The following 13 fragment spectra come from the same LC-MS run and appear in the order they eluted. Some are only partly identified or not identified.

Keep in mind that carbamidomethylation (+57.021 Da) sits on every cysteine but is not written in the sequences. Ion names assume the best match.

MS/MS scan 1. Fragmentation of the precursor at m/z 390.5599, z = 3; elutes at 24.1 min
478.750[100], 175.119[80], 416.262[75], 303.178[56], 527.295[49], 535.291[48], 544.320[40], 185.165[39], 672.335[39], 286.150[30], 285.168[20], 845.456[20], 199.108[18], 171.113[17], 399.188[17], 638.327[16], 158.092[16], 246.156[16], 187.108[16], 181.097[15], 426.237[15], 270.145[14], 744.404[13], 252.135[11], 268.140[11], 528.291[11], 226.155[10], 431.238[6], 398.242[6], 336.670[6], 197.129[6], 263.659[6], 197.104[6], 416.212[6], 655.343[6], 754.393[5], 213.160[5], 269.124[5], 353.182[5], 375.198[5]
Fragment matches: y1+ = 175.119, y3+ = 416.262, y2+ = 303.178, y4-NH3+ = 527.295, y4+ = 544.320, y2-NH3+ = 286.150, y2-H2O+ = 285.168, y7+ = 845.456, internal-PT = 199.108, internal-PT-CO = 171.113, internal-PTAE = 399.188, y1-NH3+ = 158.092, internal-PT-H2O = 181.097, internal-PTA = 270.145, y6+ = 744.404, internal-PTA-H2O = 252.135, internal-KP = 226.155, internal-KPTA = 398.242
Peptide call: VKPTAEQIQR 99%
PTMs: none
Monoisotopic mass: 1168.6564 Da
Precursor error: +1.2 ppm
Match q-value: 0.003
From protein: Methyl-accepting chemotaxis protein Aer (aer, Q9I3F6)

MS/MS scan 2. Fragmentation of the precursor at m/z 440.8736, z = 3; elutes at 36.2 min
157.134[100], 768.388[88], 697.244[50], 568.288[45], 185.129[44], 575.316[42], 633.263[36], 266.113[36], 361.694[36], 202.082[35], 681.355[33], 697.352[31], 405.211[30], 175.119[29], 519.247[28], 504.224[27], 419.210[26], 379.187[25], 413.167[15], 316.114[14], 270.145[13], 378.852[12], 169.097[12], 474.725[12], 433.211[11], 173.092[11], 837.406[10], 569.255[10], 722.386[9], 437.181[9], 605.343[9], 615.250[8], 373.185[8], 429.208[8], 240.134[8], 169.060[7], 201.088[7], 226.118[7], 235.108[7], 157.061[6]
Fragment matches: y5+ = 575.316, b3-H2O+ = 266.113, y6++ = 361.694, y9++ = 519.247, y7++ = 419.210, internal-PAED = 413.167, internal-AED = 316.114, y10+++ = 378.852, y8-H2O++ = 474.725, y7+ = 837.406, y6+ = 722.386, internal-GNKE = 429.208, b2-H2O+ = 169.060, internal-GPA = 226.118
Peptide call: EGPAEDFGNKEK 90%
PTMs: none
Monoisotopic mass: 1319.5994 Da
Precursor error: -0.3 ppm
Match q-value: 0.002
From protein: Chaperone protein HtpG (htpG, Q9I3C5)

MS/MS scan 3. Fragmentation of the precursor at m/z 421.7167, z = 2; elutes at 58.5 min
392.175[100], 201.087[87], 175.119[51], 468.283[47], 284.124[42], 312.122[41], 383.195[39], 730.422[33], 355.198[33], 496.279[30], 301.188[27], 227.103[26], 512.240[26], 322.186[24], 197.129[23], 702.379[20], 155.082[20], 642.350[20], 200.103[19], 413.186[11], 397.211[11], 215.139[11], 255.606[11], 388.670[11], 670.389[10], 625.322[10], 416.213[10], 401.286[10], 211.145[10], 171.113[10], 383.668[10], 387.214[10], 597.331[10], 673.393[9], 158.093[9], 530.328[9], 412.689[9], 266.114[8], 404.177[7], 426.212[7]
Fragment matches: y2-NH3+ = 201.087, a5+ = 468.283, b5+ = 496.279, y2-H2O+ = 200.103, b4+ = 397.211, b6+ = 625.322, b2+ = 211.145
Peptide call: LPEGVEQA 95%
PTMs: none
Monoisotopic mass: 841.4181 Da
Precursor error: +0.8 ppm
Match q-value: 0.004
From protein: Protein PilJ (pilJ, P42257)

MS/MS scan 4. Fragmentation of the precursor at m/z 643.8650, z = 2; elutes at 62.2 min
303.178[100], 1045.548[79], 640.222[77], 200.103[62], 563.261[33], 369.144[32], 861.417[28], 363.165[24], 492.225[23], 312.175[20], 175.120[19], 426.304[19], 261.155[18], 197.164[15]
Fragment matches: y10+ = 1045.548, y5+ = 563.261, y8+ = 861.417, y4+ = 492.225, b4+ = 426.304, y2+ = 261.155
Peptide call: KLLANAIAACNK 90%
PTMs: only the fixed ones
Monoisotopic mass: 1285.7176 Da
Precursor error: -1.7 ppm
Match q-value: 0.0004
From protein: Phosphoenolpyruvate synthase (ppsA, Q02KR1)

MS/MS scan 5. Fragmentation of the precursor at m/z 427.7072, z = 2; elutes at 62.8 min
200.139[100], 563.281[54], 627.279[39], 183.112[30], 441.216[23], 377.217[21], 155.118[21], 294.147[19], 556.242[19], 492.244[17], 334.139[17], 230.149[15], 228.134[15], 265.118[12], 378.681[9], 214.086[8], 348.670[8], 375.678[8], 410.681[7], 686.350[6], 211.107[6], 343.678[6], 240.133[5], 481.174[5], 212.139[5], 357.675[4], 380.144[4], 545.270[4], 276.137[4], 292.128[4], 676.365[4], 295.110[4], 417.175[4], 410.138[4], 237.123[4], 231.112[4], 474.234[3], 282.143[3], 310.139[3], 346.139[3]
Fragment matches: a2+ = 200.139, y5-CH4SO+ = 563.281, y5+ = 627.279, y3+ = 441.216, y3-CH4SO+ = 377.217, y2+ = 294.147, y4+ = 556.242, y4-CH4SO+ = 492.244, internal-ADF = 334.139, y2-CH4SO+ = 230.149, b2+ = 228.134, b2-NH3+ = 211.107, internal-ADFM(ox) = 481.174, y2-H2O+ = 276.137, y6-CH4SO+ = 676.365, internal-FM(ox) = 295.110, internal-DFM(ox) = 410.138, b3-NH3+ = 282.143
Peptide call: NLADFM(ox)K 99%
PTMs: oxidation on M6
Monoisotopic mass: 853.4004 Da
Precursor error: -0.6 ppm
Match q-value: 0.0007
From protein: Outer membrane porin F (oprF, P13794)

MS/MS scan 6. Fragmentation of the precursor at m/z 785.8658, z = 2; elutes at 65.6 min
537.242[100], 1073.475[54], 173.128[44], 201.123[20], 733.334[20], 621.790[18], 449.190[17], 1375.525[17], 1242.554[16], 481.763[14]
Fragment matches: y10++ = 537.242, y10+ = 1073.475, a2+ = 173.128, b2+ = 201.123, y7+ = 733.334, y4+ = 449.190
Peptide call: SLEPAPQDGNLGCGR 90%
PTMs: only the fixed ones
Monoisotopic mass: 1569.7206 Da
Precursor error: -2.2 ppm
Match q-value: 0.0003
From protein: Phosphogluconate dehydratase (edd, P31961)

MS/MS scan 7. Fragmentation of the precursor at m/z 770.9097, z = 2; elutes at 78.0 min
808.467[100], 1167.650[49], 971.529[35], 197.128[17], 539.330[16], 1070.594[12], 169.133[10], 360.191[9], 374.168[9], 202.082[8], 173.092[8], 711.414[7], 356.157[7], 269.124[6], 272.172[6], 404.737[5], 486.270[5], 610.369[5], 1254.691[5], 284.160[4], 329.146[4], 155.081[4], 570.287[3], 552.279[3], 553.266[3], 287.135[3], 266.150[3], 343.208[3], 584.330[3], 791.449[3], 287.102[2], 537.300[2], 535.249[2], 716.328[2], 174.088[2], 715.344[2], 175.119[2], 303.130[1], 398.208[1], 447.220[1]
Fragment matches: y8+ = 808.467, y11+ = 1167.650, y9+ = 971.529, internal-PV = 197.128, y5+ = 539.330, y10+ = 1070.594, internal-PV-CO = 169.133, internal-PVY = 360.191, b4+ = 374.168, internal-NS = 202.082, b2+ = 173.092, y7+ = 711.414, b4-H2O+ = 356.157, b3-H2O+ = 269.124, y2+ = 272.172, y8++ = 404.737, y9++ = 486.270, y6+ = 610.369, y12+ = 1254.691, internal-SPV = 284.160, b2-H2O+ = 155.081, b6+ = 570.287, b6-H2O+ = 552.279, b6-NH3+ = 553.266, b3+ = 287.135, internal-SPV-H2O = 266.150, y3+ = 343.208, y11++ = 584.330, internal-PTAPVA = 537.300, b7-NH3+ = 716.328, internal-NS-CO = 174.088, b7-H2O+ = 715.344, y1+ = 175.119, internal-TNS = 303.130, internal-SPVY = 447.220
Peptide call: ATNSPVYPTAPVAPR 99%
PTMs: none
Monoisotopic mass: 1539.8045 Da
Precursor error: +0.2 ppm
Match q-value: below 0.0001
From protein: Probable permease of ABC sugar transporter (PA3189, Q9HZ49)

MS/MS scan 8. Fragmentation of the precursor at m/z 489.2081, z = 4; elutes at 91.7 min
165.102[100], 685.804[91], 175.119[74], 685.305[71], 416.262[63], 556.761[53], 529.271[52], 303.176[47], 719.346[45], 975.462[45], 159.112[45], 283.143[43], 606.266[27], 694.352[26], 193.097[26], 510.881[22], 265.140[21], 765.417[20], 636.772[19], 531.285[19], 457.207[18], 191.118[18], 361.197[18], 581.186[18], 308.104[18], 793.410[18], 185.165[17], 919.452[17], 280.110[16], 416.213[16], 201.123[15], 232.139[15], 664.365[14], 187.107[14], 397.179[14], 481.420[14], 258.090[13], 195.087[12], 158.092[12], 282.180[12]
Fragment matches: y12++ M+1 = 685.804, y1+ = 175.119, y12++ = 685.305, y4+ = 416.262, y10++ = 556.761, y3+ = 303.176, y9+ = 975.462, y6+ = 694.352, y11++ = 636.772, y5+ = 531.285, y12+++ = 457.207, y7++ = 416.213, y2+ = 232.139, y1-NH3+ = 158.092
Peptide call: GGYFCPCHGSHYDLAGR 99%
PTMs: only the fixed ones
Monoisotopic mass: 1952.8046 Da
Precursor error: -0.7 ppm
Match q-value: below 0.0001
From protein: Ubiquinol-cytochrome c reductase iron-sulfur subunit (PA4431, Q9HVY4)

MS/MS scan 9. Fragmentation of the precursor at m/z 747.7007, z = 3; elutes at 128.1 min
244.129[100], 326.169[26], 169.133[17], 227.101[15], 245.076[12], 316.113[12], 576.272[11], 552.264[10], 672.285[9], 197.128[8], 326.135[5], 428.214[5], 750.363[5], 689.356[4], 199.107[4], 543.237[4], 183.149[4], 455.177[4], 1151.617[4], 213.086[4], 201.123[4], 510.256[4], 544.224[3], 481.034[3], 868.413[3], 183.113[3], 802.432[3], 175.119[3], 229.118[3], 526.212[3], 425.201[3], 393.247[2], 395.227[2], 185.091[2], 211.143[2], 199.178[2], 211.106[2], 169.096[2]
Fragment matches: y2+ = 244.129, internal-PLD = 326.169, internal-PV-CO = 169.133, y2-NH3+ = 227.101, internal-DE = 245.076, internal-DEA = 316.113, internal-PEPLD = 552.264, b6+ = 672.285, internal-PV = 197.128, b3-H2O+ = 326.135, y4+ = 428.214, internal-PT = 199.107, y5+ = 543.237, internal-PL-CO = 183.149, b4-H2O+ = 455.177, internal-DP = 213.086, a2+ = 201.123, internal-PLDPS = 510.256, b5+ = 544.224, b8+ = 868.413, b2+ = 229.118, b5-H2O+ = 526.212, internal-PTPE = 425.201, internal-PVPV = 393.247, internal-PVPT = 395.227, internal-PS = 185.091, internal-PL = 211.143, b2-H2O+ = 211.106
Peptide call: EVDEAQPVPVPTPEPLDPSPQ 90%
PTMs: none
Monoisotopic mass: 2240.0849 Da
Precursor error: -2.0 ppm
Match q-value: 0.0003
From protein: Outer membrane protein assembly factor BamE (bamE, O68562)

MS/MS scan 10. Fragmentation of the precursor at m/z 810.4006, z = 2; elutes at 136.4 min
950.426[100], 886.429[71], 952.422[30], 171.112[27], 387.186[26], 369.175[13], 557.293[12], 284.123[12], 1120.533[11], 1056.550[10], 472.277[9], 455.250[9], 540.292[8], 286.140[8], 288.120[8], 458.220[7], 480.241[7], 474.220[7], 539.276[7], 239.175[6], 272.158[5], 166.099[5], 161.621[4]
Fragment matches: y8+ = 950.426, y8-CH4SO+ = 886.429, b2+ = 171.112, b4+ = 387.186, b4-H2O+ = 369.175, b6+ = 557.293, internal-PAD = 284.123, y10+ = 1120.533, internal-DLG = 286.140, internal-ATD = 288.120, b6-H2O+ = 539.276, b3+ = 272.158
Peptide call: VATDLGIPADLMM(ox)EK 45% or VATDLGIPADLM(ox)MEK 45%
From protein: Probable cytochrome c1 (PA4429, Q9HVY6)

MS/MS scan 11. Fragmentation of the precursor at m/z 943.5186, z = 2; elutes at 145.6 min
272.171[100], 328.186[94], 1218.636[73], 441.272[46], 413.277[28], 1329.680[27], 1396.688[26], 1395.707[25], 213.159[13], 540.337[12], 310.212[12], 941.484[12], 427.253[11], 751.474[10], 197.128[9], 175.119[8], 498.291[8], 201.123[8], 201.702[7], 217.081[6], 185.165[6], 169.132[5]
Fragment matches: b3+ = 328.186, y11+ = 1218.636, b4+ = 441.272, a4+ = 413.277, b2+ = 213.159, b5+ = 540.337, internal-TV = 201.123, internal-TD = 217.081, a2+ = 185.165
Peptide call: VLDIVQPTDKTVDALMK 90%
PTMs: none
Monoisotopic mass: 1885.0231 Da
Precursor error: -0.2 ppm
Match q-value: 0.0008
From protein: Small ribosomal subunit protein uS10 (rpsJ, Q9HWD4)

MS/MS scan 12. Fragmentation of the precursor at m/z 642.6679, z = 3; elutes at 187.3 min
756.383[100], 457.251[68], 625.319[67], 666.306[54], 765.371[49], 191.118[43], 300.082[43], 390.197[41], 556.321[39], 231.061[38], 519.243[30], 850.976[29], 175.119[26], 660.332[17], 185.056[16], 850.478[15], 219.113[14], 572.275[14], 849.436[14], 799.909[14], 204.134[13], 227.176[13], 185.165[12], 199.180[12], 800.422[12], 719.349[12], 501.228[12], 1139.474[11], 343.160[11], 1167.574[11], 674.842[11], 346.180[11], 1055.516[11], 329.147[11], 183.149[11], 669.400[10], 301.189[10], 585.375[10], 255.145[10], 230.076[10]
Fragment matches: y12-NH3++ = 625.319, y6+ = 666.306, y7+ = 765.371, a2+ = 191.118, y4+ = 390.197, y5+ = 519.243, b6+ = 660.332, b2+ = 219.113, y2+ = 204.134, y5-H2O+ = 501.228, internal-LDN = 343.160, y11+ = 1167.574, y13-NH3++ = 674.842
Peptide call: AFLDNVVTSTLVFEGEGK 90%
PTMs: none
Monoisotopic mass: 1924.9782 Da
Precursor error: +1.9 ppm
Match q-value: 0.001
From protein: ATP-binding protein Uup (uup, Q9HZI7)

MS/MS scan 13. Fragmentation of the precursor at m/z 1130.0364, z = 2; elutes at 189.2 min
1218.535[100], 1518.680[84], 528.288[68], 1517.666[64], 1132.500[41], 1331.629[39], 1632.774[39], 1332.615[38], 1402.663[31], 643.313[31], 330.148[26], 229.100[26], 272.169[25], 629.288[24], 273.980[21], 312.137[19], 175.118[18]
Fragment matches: y10+ = 1218.535, y13+ M+1 = 1518.680, y4+ = 528.288, y13+ = 1517.666, y11+ = 1331.629, y12+ = 1402.663, y5+ = 643.313, internal-PMT = 330.148, internal-PM = 229.100, y2+ = 272.169, b6+ = 629.288, internal-PMT-H2O = 312.137, y1+ = 175.118
Peptide call: IGEPMTLDALSELMDDQQPR 90%
PTMs: none
Monoisotopic mass: 2258.0559 Da
Precursor error: +1.0 ppm
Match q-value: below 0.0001
From protein: Nucleoid-associated protein PA3849 (PA3849, Q9HXF7)

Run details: The sample under study is from Pseudomonas aeruginosa PAO1. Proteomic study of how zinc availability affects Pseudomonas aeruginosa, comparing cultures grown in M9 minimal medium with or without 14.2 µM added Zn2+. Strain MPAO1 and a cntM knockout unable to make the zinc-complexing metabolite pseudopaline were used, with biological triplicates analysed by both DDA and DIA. Experimental condition: material: cells; medium: M9 minimal medium; time: 16 h (mid-log phase). Protease: trypsin. The instrument in this experiment was Q Exactive.